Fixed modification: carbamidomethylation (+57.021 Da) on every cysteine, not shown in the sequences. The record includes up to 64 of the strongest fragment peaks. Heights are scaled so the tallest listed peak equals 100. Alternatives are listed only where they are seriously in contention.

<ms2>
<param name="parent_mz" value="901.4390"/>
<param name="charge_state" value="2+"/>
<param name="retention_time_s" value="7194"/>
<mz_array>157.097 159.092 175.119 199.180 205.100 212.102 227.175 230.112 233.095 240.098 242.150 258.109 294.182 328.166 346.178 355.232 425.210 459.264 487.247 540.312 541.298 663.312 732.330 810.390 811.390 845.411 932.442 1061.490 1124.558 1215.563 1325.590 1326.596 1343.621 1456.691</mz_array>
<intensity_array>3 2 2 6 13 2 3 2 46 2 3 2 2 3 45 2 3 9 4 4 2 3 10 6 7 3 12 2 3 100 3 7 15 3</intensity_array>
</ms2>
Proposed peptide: TMLLQPGESLGSYSYR
Confidence: confident, 99%
Mods: none; Chemical formula: C79H124N20O26S; Share of listed intensity explained: 87%; Cleavages seen: 10 of 15; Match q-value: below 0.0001; Residues the ladder does not order: T1-M2, P6-G7, G11-Y13, S14-Y15
Fragment annotation: y1 (175.12); internal LL-28 (199.18); a2 (205.10); internal LL (227.18); b2 (233.10); internal LQ (242.15); b3-18 (328.17); b3 (346.18); internal LLQ (355.23); y3 (425.21); b4 (459.26); y12-18(2+) (663.31); y6 (732.33); y7 (845.41); y8 (932.44); y9 (1061.49); y11 (1215.56); y12-17 (1326.60); y12 (1343.62); y13 (1456.69)

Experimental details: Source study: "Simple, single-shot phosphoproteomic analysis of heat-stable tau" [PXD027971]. Species listed for the study: Macaca mulatta and Rattus norvegicus. The sample: material: dorsolateral prefrontal cortex; time: 28.6 years of age; age group: aged; extract: heat-stable fraction, total lysate (unenriched). Enzyme: trypsin. The instrument was Q Exactive.